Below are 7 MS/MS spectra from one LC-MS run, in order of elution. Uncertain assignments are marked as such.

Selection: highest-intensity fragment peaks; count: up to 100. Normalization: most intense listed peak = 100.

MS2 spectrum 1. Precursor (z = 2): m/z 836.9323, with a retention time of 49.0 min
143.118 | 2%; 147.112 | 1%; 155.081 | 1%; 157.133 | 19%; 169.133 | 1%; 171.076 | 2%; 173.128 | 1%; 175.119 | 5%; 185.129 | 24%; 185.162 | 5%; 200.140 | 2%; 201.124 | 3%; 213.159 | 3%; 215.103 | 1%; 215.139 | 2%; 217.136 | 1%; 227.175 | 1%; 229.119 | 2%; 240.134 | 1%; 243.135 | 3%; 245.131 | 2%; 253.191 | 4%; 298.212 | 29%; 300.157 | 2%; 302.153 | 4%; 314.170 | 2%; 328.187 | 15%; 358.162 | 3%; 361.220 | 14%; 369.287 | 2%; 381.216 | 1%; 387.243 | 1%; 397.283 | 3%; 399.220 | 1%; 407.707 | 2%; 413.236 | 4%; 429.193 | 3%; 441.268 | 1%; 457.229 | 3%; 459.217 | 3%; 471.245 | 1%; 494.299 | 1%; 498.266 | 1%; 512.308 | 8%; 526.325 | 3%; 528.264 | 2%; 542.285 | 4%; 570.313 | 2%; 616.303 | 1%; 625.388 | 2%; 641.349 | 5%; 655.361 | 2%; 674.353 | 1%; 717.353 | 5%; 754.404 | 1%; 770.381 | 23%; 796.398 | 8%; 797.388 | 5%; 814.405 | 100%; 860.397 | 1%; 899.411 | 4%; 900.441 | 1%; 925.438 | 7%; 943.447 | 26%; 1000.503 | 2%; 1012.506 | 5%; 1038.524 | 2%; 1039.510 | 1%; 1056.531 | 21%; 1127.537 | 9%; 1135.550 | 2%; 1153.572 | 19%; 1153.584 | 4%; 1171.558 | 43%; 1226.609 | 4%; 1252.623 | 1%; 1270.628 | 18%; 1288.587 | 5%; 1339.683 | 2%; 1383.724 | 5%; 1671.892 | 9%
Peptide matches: no confident match

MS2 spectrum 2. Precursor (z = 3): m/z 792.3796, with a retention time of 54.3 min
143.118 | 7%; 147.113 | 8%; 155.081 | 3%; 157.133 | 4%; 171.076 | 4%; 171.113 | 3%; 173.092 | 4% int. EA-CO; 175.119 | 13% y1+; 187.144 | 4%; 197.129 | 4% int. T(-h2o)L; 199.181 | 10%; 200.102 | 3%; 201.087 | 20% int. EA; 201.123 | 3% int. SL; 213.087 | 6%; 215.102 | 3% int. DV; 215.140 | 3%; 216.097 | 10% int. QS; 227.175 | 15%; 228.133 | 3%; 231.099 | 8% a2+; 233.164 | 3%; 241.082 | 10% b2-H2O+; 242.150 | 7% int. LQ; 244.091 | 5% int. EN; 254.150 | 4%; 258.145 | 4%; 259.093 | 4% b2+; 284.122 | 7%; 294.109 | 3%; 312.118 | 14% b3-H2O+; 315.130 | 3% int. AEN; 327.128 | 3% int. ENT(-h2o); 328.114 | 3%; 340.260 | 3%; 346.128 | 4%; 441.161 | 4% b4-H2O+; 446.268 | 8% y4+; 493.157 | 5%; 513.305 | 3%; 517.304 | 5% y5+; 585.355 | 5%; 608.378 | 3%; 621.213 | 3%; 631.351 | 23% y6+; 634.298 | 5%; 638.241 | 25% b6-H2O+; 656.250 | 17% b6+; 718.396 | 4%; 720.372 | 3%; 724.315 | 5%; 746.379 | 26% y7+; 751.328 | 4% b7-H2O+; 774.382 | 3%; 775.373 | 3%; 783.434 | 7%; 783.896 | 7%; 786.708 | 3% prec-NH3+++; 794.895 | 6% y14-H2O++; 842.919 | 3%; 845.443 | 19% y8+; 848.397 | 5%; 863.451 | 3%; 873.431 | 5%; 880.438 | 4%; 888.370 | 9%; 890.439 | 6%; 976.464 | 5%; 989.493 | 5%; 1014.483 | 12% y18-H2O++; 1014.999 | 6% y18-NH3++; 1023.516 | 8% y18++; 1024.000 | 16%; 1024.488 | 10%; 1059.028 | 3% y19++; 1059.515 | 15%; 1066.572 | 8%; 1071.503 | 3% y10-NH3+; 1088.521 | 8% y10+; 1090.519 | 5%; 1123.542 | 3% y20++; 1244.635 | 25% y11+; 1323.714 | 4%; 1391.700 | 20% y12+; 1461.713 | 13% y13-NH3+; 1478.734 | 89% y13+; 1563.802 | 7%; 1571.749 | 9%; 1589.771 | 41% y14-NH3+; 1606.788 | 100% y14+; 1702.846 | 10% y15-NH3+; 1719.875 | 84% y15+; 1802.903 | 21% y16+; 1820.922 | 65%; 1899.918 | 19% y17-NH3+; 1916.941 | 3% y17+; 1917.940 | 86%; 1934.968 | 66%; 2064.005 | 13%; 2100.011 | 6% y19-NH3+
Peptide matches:
1. EEAENT(-h2o)LQSFRQDVDNASLAR | 75%
2. EEAE(-h2o)NTLQSFRQDVDNASLAR | 15%
The peaks do not settle the modification site.

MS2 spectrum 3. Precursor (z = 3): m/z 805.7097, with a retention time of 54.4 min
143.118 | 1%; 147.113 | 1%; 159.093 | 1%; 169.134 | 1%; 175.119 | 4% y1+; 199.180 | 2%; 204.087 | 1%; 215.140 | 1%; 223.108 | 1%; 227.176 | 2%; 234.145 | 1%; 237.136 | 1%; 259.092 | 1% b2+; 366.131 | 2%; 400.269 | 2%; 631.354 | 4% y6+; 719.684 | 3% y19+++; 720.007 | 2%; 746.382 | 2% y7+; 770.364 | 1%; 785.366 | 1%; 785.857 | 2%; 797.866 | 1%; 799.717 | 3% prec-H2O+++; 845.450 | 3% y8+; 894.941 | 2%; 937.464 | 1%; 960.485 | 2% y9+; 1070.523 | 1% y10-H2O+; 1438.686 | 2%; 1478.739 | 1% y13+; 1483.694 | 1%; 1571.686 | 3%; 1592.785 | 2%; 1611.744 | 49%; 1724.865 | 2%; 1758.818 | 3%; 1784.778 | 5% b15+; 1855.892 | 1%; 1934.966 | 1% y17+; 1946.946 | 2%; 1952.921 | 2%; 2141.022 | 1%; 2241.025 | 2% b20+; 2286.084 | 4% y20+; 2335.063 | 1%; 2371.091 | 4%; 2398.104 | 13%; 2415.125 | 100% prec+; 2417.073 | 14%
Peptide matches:
1. EEAENTLQSFRQDVDNASLAR with a sodium ion in place of a proton (+21.982 Da); the site is not settled | 40%

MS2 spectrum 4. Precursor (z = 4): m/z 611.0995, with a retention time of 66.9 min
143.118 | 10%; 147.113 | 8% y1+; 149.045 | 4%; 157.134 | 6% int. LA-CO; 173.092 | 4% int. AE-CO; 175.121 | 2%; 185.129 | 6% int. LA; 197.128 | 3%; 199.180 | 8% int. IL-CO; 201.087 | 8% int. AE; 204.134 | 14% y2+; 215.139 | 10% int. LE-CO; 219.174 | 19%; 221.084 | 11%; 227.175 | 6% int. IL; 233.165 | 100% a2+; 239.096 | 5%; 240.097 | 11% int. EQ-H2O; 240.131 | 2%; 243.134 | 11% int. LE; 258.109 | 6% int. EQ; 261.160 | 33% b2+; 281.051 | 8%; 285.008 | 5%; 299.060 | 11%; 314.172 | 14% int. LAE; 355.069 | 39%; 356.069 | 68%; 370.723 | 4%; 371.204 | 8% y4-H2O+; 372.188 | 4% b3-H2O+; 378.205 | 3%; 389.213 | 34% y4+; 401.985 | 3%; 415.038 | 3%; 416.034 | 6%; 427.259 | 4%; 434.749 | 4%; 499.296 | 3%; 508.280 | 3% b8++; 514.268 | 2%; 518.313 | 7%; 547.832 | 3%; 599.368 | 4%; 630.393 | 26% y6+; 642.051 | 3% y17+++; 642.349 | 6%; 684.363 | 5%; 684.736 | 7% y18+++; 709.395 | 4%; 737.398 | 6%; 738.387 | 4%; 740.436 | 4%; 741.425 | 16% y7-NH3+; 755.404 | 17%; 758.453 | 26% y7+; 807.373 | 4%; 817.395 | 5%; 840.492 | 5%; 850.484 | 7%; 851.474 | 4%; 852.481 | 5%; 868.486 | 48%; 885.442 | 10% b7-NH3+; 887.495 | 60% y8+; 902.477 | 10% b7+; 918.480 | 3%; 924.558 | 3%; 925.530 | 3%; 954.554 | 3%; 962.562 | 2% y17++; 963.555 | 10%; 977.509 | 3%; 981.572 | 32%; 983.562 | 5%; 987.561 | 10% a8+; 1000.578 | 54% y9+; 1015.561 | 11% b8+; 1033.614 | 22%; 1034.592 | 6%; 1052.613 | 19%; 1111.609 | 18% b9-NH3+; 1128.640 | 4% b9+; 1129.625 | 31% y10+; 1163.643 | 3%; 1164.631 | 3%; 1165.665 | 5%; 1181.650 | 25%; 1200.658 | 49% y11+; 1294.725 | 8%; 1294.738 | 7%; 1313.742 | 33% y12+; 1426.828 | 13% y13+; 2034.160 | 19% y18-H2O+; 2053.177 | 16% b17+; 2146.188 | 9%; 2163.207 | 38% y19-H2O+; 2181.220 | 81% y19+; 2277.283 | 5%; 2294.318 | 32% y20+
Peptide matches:
1. FLEQQNK(me)ILLAELEQLKGQGK | 60%
2. FLE(me)QQNKILLAELEQLKGQGK | 25%
The peaks do not settle the modification site.

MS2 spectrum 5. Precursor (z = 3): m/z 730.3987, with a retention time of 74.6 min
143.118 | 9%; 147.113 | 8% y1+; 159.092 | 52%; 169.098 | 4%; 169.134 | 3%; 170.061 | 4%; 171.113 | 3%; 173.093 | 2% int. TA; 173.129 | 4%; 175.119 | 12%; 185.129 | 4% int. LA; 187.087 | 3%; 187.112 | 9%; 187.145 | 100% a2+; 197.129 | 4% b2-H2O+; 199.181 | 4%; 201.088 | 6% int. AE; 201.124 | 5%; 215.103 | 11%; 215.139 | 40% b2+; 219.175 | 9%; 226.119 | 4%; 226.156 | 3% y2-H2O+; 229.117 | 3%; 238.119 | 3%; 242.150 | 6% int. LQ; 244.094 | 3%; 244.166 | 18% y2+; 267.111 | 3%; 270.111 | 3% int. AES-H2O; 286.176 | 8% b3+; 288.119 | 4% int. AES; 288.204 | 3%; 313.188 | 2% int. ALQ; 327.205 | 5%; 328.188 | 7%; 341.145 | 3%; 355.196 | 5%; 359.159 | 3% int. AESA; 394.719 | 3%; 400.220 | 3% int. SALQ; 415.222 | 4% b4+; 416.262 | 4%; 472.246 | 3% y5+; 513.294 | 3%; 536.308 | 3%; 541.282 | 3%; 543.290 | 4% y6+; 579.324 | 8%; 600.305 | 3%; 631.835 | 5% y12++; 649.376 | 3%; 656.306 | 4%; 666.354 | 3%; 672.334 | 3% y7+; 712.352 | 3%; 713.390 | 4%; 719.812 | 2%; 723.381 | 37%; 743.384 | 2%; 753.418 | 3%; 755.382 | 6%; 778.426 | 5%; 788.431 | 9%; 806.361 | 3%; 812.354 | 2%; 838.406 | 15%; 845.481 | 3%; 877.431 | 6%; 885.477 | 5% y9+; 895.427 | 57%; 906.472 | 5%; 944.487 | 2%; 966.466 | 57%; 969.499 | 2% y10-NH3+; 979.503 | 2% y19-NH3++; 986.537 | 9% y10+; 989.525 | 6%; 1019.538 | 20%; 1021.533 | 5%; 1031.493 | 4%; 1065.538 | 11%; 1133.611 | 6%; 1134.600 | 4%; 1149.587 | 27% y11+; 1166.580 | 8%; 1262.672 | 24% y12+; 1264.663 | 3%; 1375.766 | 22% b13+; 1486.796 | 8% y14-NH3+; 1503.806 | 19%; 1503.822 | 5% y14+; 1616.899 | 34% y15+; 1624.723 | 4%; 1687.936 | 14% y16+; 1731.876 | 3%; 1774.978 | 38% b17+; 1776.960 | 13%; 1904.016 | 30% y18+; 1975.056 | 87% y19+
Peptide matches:
1. TLAESALQLLYTAK(me)EAGGNPK | 85%

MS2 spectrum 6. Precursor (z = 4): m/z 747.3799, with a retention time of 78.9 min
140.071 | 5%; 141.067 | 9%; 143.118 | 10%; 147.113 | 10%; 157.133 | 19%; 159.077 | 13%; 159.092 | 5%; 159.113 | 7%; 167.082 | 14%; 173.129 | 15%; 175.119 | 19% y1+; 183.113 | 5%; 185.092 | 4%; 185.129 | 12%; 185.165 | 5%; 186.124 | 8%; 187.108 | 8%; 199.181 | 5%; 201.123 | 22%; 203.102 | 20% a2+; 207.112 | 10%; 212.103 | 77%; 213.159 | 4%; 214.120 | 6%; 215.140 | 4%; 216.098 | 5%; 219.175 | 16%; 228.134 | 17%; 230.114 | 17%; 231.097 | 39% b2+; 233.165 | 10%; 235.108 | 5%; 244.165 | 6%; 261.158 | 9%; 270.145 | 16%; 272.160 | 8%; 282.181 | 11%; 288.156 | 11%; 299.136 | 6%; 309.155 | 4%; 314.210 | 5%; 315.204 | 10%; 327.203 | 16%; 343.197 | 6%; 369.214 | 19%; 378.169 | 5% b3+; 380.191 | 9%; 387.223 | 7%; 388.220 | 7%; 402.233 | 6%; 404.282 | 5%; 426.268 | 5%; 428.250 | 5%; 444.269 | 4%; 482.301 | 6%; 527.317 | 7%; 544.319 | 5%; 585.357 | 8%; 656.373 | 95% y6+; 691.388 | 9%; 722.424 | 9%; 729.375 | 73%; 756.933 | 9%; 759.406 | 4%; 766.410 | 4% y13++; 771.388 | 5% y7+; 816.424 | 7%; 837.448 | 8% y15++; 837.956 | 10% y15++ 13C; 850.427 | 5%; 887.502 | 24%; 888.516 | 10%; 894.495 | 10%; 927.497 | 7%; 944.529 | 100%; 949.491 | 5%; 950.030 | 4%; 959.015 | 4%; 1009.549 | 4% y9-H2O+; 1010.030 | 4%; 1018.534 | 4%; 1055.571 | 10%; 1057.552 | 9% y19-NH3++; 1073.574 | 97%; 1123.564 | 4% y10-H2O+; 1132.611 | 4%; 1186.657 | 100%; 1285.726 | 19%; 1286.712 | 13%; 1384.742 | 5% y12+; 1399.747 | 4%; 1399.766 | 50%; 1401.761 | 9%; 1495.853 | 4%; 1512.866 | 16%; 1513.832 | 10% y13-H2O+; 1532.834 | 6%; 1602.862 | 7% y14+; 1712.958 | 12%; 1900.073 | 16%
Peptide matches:
1. TEFLSFMNTELAAFTK(me)NQKDPGVLDR | 25%
2. TEFLSFMNTELAAFTKNQK(me)DPGVLDR | 15%
The peaks do not settle the modification site.

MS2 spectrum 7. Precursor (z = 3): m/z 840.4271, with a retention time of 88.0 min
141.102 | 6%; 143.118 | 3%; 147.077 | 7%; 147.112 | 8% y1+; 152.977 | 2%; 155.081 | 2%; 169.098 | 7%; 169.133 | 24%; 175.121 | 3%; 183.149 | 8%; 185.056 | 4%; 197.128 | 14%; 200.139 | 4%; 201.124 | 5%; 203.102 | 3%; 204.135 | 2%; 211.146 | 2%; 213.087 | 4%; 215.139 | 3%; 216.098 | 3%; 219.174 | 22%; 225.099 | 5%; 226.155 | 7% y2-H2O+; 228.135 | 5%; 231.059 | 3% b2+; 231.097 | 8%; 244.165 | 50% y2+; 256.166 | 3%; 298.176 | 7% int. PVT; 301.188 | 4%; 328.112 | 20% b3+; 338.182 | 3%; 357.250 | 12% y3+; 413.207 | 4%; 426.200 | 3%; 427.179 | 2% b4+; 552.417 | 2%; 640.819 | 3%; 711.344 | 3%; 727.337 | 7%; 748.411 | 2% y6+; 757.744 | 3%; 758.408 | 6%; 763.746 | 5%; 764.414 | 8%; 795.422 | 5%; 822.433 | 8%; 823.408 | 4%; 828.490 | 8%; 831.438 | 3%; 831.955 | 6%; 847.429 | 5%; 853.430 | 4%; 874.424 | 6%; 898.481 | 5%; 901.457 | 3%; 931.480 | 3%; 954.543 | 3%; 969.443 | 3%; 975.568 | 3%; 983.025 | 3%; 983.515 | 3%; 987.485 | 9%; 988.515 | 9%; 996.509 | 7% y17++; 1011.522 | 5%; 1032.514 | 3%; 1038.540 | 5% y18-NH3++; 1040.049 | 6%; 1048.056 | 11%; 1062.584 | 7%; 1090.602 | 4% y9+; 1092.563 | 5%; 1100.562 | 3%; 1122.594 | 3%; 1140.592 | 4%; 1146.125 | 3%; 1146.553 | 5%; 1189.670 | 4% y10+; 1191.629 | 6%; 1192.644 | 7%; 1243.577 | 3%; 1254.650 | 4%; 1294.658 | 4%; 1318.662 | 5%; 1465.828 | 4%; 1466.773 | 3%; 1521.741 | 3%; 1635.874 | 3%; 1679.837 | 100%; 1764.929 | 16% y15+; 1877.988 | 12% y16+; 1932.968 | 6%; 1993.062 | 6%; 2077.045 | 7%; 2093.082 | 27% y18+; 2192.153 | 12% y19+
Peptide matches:
1. DDPVTNLNNAFEVAEK(me)YLDIPK | 75%
2. DDPVTNLNNAFEVAE(me)KYLDIPK | 10%
The peaks do not settle the modification site.

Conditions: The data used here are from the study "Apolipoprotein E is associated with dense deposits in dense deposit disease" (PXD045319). The biological source of the sample is Homo sapiens. Proteolytic enzyme: trypsin.